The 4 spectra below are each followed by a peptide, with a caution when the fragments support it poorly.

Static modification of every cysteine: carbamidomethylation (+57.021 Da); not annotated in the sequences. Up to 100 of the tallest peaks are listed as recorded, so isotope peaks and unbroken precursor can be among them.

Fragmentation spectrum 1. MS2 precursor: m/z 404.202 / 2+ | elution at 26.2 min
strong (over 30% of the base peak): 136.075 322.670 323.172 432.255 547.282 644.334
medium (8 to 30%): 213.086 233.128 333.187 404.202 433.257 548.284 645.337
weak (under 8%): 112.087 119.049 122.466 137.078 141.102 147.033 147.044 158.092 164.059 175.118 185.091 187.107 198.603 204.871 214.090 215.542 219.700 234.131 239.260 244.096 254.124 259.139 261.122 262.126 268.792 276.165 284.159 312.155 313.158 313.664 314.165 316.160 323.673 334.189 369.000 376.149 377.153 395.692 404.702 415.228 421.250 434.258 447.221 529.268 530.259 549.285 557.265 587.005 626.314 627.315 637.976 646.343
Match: YPDVGTR (prob. 99%)
PTMs: none | Calculated mass: 806.3923 Da | Neutral mass: 806.389 Da
Assignments: 175.118 [y1]; 276.165 [y2]; 333.187 [y3]; 432.255 [y4]; 547.282 [y5]; 644.334 [y6]; 322.670 [y6^2]; 261.122 [b2]; 376.149 [b3]; 158.092 [y1-17]; 259.139 [y2-17]; 316.160 [y3-17]; 415.228 [y4-17]; 529.268 [y5-18]; 530.259 [y5-17]; 313.664 [y6-18^2]; 233.128 [a2]; 395.692 [prec-17^2]; 404.202 [prec^2]; 185.091 [internal PD-28]; 213.086 [internal PD]; 312.155 [internal PDV]; 112.087 [immonium R-17]; 136.075 [immonium Y]; 137.078 [immonium Y+i]; 214.090 [internal PD+i]; 234.131 [a2+i]; 262.126 [b2+i]; 313.158 [internal PDV+i]; 314.165 [y6-18^2+i]; 323.172 [y6^2+i]; 323.673 [y6^2+2i]; 334.189 [y3+i]; 377.153 [b3+i]; 404.702 [prec^2+i]; 433.257 [y4+i]; 434.258 [y4+2i]; 548.284 [y5+i]; 549.285 [y5+2i]; 645.337 [y6+i]; 646.343 [y6+2i]

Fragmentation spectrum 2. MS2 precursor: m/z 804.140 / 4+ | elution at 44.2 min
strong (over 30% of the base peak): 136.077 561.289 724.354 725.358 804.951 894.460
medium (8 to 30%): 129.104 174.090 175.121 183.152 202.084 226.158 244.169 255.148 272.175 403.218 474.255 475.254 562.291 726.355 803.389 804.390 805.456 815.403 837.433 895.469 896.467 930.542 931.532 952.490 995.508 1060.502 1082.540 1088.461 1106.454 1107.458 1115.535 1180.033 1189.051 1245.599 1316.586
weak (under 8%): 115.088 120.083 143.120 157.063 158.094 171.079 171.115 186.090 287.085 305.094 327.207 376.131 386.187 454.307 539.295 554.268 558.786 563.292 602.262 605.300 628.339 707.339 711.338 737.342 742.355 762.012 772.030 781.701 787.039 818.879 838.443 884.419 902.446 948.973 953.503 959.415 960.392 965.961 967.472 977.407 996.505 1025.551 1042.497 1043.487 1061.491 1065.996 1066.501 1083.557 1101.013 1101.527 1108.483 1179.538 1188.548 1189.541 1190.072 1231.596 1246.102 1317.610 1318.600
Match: (carb)-RPDPIDWSLKYKTPDFESTGLYSAMPR (prob. 90%)
PTMs: carbamylation on the N-terminus | Calculated mass: 3212.5601 Da | Neutral mass: 3212.531 Da
Assignments: 175.121 [y1]; 272.175 [y2]; 403.218 [y3]; 474.255 [y4]; 561.289 [y5]; 724.354 [y6]; 837.433 [y7]; 894.460 [y8]; 995.508 [y9]; 1082.540 [y10]; 737.342 [y13^2]; 902.446 [y23^3]; 158.094 [y1-17]; 255.148 [y2-17]; 386.187 [y3-17]; 707.339 [y6-17]; 605.300 [b5-17]; 143.120 [internal GL-28]; 171.115 [internal GL]; 327.207 [internal KTP]; 120.083 [immonium F]; 136.077 [immonium Y]; 475.254 [y4+i]; 562.291 [y5+i]; 563.292 [y5+2i]; 725.358 [y6+i]; 726.355 [y6+2i]; 838.443 [y7+i]; 895.469 [y8+i]; 896.467 [y8+2i]; 996.505 [y9+i]

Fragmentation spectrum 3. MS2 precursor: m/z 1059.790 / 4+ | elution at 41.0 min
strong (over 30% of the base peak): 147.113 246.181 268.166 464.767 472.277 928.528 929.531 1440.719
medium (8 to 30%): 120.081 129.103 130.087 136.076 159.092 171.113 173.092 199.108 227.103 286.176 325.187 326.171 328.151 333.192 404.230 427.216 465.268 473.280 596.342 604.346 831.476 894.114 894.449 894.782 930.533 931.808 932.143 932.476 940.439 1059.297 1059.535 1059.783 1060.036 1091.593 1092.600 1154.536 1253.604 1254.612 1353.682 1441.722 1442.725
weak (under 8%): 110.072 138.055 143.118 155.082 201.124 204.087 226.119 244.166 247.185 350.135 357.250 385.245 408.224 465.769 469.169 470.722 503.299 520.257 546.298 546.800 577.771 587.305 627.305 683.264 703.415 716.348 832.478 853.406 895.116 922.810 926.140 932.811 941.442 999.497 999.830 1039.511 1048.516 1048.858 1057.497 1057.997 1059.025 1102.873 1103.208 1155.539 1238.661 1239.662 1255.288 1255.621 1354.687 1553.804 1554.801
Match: AN(deam)PTVTLFPPSSEELQANKATLVCLISDFYPGAVTVAWK (prob. 65%) or ANPTVTLFPPSSEELQAN(deam)KATLVCLISDFYPGAVTVAWK (prob. 10%) or ANPTVTLFPPSSEELQANKATLVCLISDFYPGAVTVAWK with an M+1 precursor (prob. 10%) or ANPTVTLFPPSSEELQ(deam)ANKATLVCLISDFYPGAVTVAWK (prob. 5%)
Neutral mass: 4235.131 Da
Assignments (top candidate): 147.113 [y1]; 333.192 [y2]; 404.230 [y3]; 503.299 [y4]; 604.346 [y5]; 703.415 [y6]; 831.476 [y8]; 928.528 [y9]; 464.767 [y9^2]; 1091.593 [y10]; 546.298 [y10^2]; 1238.661 [y11]; 1353.682 [y12]; 1440.719 [y13]; 1553.804 [y14]; 129.103 [y1-18]; 130.087 [y1-17]; 226.119 [internal PGA]; 268.166 [internal ATL-18]; 286.176 [internal ATL]; 325.187 [internal PGAV]; 350.135 [internal SDF]; 385.245 [internal ATLV]; 120.081 [immonium F]; 136.076 [immonium Y]; 159.092 [immonium W]; 465.268 [y9^2+i]; 465.769 [y9^2+2i]; 546.800 [y10^2+i]; 832.478 [y8+i]; 929.531 [y9+i]; 930.533 [y9+2i]; 1092.600 [y10+i]; 1239.662 [y11+i]; 1354.687 [y12+i]; 1441.722 [y13+i]; 1442.725 [y13+2i]; 1554.801 [y14+i]

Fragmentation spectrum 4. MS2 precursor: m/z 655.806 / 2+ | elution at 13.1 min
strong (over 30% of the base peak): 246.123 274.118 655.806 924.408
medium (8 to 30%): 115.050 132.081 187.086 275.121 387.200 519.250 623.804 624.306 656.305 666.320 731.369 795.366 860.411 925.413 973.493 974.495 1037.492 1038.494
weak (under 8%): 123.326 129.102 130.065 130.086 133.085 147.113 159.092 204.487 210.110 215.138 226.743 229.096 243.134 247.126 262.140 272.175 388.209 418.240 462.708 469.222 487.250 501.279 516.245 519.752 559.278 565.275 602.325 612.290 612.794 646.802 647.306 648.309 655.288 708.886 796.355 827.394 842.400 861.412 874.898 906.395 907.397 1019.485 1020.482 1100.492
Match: SWIEETM(ox)RDK (prob. 99%)
PTMs: oxidation on M7 | Calculated mass: 1309.5973 Da | Neutral mass: 1309.597 Da
Assignments: 147.113 [y1]; 262.140 [y2]; 418.240 [y3]; 565.275 [y4]; 666.320 [y5]; 795.366 [y6]; 924.408 [y7]; 462.708 [y7^2]; 1037.492 [y8]; 519.250 [y8^2]; 612.290 [y9^2]; 274.118 [b2]; 387.200 [b3]; 516.245 [b4]; 129.102 [y1-18]; 130.086 [y1-17]; 501.279 [y4-64]; 602.325 [y5-64]; 648.309 [y5-18]; 731.369 [y6-64]; 860.411 [y7-64]; 906.395 [y7-18]; 973.493 [y8-64]; 1019.485 [y8-18]; 487.250 [y8-64^2]; 246.123 [a2]; 623.804 [prec-64^2]; 646.802 [prec-18^2]; 655.806 [prec^2]; 215.138 [internal IE-28]; 243.134 [internal IE]; 159.092 [immonium W]; 247.126 [a2+i]; 275.121 [b2+i]; 519.752 [y8^2+i]; 612.794 [y9^2+i]; 624.306 [prec-64^2+i]; 647.306 [prec-18^2+i]; 656.305 [prec^2+i]; 861.412 [y7-64+i]; 907.397 [y7-18+i]; 925.413 [y7+i]; 974.495 [y8-64+i]; 1020.482 [y8-18+i]; 1038.494 [y8+i]

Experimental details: The sample material stems from Homo sapiens. The proteins were cleaved with trypsin. Fragmentation by HCD.